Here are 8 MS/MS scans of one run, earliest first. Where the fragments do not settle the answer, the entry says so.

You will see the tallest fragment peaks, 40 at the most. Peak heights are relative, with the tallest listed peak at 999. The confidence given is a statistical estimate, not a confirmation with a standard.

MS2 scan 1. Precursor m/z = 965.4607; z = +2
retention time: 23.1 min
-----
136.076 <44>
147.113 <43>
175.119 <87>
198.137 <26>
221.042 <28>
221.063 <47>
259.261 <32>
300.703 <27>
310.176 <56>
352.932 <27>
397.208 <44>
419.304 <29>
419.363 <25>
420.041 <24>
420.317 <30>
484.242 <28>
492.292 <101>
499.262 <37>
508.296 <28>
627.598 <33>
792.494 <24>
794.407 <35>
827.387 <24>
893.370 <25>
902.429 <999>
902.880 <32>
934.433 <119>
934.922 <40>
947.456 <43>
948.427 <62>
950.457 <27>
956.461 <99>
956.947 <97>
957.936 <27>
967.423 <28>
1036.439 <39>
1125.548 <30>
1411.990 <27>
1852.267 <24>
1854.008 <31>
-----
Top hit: RSPSAPAATSSASSSTSSYK
Confidence: high, 90%
Chemical formula: C78H128N24O33; Monoisotopic mass: 1928.9076 Da; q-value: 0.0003; Protein: Leucine-rich repeat-containing protein 41 (LRRC41, Q15345)
Peak annotations: {"956.461": "p-H2O++", "956.947": "p-NH3++", "310.176": "y2", "397.208": "y3", "136.076": "Y immonium", "147.113": "y1", "499.262": "b5", "484.242": "y4"}

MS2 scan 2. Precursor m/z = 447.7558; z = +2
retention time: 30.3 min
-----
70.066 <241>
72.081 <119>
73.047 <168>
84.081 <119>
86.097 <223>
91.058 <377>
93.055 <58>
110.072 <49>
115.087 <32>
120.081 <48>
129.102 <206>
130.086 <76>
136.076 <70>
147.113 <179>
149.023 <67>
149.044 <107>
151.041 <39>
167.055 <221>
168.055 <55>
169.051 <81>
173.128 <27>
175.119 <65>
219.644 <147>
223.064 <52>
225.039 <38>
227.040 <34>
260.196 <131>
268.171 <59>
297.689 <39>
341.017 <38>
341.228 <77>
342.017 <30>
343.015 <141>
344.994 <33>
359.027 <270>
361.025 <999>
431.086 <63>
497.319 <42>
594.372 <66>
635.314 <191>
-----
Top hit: SYRLDIK
Confidence: moderate, 75%
Peak annotations: {"86.097": "L/I immonium", "129.102": "y1-H2O", "635.314": "b5", "147.113": "y1", "260.196": "y2", "84.081": "K-NH3 immonium", "130.086": "y1-NH3", "136.076": "Y immonium"}

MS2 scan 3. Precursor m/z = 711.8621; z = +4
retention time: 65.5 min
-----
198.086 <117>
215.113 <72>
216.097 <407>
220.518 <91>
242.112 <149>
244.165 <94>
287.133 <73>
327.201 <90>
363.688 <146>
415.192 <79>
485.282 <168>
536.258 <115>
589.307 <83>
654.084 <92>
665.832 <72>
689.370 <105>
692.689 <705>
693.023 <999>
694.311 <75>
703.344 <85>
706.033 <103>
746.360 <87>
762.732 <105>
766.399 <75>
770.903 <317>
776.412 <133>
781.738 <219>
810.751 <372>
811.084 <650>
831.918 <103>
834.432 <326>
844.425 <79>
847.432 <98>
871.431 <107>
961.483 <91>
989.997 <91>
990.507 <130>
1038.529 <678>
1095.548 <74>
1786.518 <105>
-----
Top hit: GASQASGPLPGPHFPLPGRGEVWGPGYR
Confidence: high, 90%
Chemical formula: C130H190N38O35; Monoisotopic mass: 2843.4256 Da; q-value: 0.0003; Protein: Thyroid receptor-interacting protein 6 (TRIP6, Q15654)
Peak annotations: {"693.023": "y19+++ isotope", "692.689": "y19+++", "1038.529": "y19++", "811.084": "y23+++ isotope", "216.097": "b3", "810.751": "y23+++", "834.432": "y7", "770.903": "y14++", "781.738": "y22+++", "242.112": "internal-SGP", "990.507": "y18++ isotope", "198.086": "b3-H2O", "536.258": "internal-PGPHF", "689.370": "internal-PHFPLP", "762.732": "y21+++", "989.997": "y18++", "961.483": "y17++", "415.192": "b5", "844.425": "y15++", "287.133": "internal-ASQ", "665.832": "y12++"}

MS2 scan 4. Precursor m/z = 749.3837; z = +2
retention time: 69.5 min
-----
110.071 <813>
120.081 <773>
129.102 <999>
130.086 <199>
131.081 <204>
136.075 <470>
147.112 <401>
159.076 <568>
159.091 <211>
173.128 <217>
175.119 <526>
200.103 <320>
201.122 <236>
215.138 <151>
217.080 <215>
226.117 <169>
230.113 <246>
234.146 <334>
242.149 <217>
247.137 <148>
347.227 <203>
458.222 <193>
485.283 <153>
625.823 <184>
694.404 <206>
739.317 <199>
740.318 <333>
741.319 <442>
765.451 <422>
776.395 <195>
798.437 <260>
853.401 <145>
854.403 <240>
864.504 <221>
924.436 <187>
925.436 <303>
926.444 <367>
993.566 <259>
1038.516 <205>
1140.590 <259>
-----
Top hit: SAAQM[+15.9949]EVASFLLSK
Confidence: very high, 99%
Chemical formula: C65H108N16O22S; Monoisotopic mass: 1496.7545 Da; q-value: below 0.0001; Protein: Cell division cycle protein 20 homolog (CDC20, Q12834)
Peak annotations: {"129.102": "y1-H2O", "120.081": "F immonium", "159.076": "b2", "765.451": "y7", "147.112": "y1", "234.146": "y2", "1140.590": "y10", "993.566": "y9", "230.113": "b3", "864.504": "y8", "694.404": "y6", "131.081": "a2", "347.227": "y3", "130.086": "y1-NH3", "625.823": "y11-H2O++"}

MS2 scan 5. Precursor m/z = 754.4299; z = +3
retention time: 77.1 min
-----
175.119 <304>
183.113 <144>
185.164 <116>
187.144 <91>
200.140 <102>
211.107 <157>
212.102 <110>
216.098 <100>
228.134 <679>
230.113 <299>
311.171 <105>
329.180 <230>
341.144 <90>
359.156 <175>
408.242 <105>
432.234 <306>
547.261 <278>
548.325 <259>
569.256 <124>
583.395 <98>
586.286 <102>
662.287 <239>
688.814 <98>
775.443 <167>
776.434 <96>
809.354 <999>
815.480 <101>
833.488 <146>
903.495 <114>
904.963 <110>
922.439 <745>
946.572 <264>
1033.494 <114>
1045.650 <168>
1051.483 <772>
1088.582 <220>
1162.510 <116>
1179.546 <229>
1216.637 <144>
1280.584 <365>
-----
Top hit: RITVLYSLVQGQQLNPYLR
Confidence: very high, 99%
Chemical formula: C103H169N29O28; Monoisotopic mass: 2260.2692 Da; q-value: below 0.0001; Protein: Ubiquitin-protein ligase E3A (UBE3A, Q05086)
Peak annotations: {"175.119": "y1", "946.572": "b8", "548.325": "y4", "1088.582": "y9", "1045.650": "b9", "775.443": "y6", "833.488": "b7", "1216.637": "y10", "903.495": "y7", "408.242": "b7-H2O++", "815.480": "b7-H2O", "583.395": "b5"}

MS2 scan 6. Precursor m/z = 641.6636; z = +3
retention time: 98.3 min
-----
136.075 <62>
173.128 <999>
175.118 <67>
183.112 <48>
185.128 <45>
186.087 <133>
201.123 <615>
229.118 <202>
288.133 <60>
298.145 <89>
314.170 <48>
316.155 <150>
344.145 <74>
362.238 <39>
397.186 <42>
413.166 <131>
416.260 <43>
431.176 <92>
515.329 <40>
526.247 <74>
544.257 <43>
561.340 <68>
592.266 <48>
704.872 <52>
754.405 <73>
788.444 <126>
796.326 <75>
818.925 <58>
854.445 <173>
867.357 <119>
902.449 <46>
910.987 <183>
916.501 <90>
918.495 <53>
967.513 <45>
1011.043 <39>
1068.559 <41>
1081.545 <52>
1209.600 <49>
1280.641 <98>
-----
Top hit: GQIAFDDFIQGCIVLQR
Confidence: high, 90%
Chemical formula: C86H135N23O25S; Monoisotopic mass: 1921.9720 Da; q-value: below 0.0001; Protein: Programmed cell death protein 6 (PDCD6, O75340)
Peak annotations: {"186.087": "b2", "788.444": "y7", "916.501": "y8", "175.118": "y1", "416.260": "y3", "515.329": "y4"}
Probable second peptide in the scan: SLDLDSIIAEVKAQYEDIAQKSK (4+, m/z 641.84): b2 201.123, y3 362.238, b5 544.257, y9 1081.545, y10 1209.600, y11 1280.641

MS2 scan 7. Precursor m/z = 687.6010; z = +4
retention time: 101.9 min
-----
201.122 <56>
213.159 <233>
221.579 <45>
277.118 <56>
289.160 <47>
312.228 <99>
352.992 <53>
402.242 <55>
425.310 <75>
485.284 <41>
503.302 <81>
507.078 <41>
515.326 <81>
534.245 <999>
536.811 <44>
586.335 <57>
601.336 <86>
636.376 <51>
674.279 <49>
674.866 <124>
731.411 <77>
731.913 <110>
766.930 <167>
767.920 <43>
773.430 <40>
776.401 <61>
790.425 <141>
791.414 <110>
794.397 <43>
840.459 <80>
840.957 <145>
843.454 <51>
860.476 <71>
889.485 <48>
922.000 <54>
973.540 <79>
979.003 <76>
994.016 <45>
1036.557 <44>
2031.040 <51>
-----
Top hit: VGMDSTTVNYFALFEVISHSFVRK
Confidence: very high, 99%
Chemical formula: C126H191N31O36S; Monoisotopic mass: 2746.3789 Da; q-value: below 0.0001; Protein: Sorting nexin-27 (SNX27, Q96L92)
Peak annotations: {"766.930": "y13++", "840.957": "y14++ isotope", "674.866": "y11++", "731.913": "y12++ isotope", "601.336": "y10++", "840.459": "y14++", "973.540": "y8", "731.411": "y12++", "979.003": "y16++", "860.476": "y7", "922.000": "y15++", "636.376": "y5", "843.454": "y7-NH3", "674.279": "b7-H2O", "536.811": "y9++", "773.430": "y6"}

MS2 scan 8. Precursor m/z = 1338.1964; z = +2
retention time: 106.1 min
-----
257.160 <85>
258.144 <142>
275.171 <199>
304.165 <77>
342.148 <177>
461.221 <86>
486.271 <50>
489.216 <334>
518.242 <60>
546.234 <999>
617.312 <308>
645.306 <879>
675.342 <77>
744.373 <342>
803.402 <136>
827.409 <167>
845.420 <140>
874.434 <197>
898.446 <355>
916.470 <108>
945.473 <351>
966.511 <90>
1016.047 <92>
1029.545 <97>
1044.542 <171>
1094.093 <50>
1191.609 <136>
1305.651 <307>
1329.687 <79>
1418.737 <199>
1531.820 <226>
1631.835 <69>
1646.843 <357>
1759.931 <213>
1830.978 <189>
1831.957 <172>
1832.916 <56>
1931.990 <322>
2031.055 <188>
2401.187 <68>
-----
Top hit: [-17.0265]-QMVFGVVTAIDLLNFVAAQERDQK
Confidence: very high, 99%
Chemical formula: C120H191N31O36S; Monoisotopic mass: 2674.3789 Da; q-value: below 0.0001; Protein: Cystathionine beta-synthase (CBS, P35520)
Peak annotations: {"546.234": "b5", "645.306": "b6", "1646.843": "y14", "898.446": "b9-H2O", "945.473": "y8", "744.373": "b7", "489.216": "b4", "617.312": "a6", "1305.651": "y11", "1531.820": "y13", "1759.931": "y15", "1418.737": "y12", "275.171": "y2", "874.434": "y7", "1830.978": "y16", "342.148": "b3", "1044.542": "y9", "827.409": "b8-H2O", "258.144": "y2-NH3", "845.420": "b8", "803.402": "y6", "1191.609": "y10", "1029.545": "b10", "1016.047": "y18++", "966.511": "y17++", "461.221": "a4", "257.160": "y2-H2O", "1329.687": "p-NH3++", "304.165": "internal-VFG", "675.342": "y5", "1631.835": "b15", "518.242": "a5", "1094.093": "y20++"}

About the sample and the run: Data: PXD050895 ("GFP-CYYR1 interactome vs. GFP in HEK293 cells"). The sample was taken from Homo sapiens. The study asks which proteins interact with the previously uncharacterised protein CYYR1. HEK293 cells were transfected with GFP-CYYR1 or GFP alone, and lysates were purified on GFP-Trap resin and compared by label-free quantitative proteomics, with five biological replicates per condition. Experimental condition: strain: HEK293; material: cell lysate; extract: GFP-Trap affinity pull-down. Digested with trypsin. Instrument used: Q Exactive HF-X. Fragmentation used: HCD.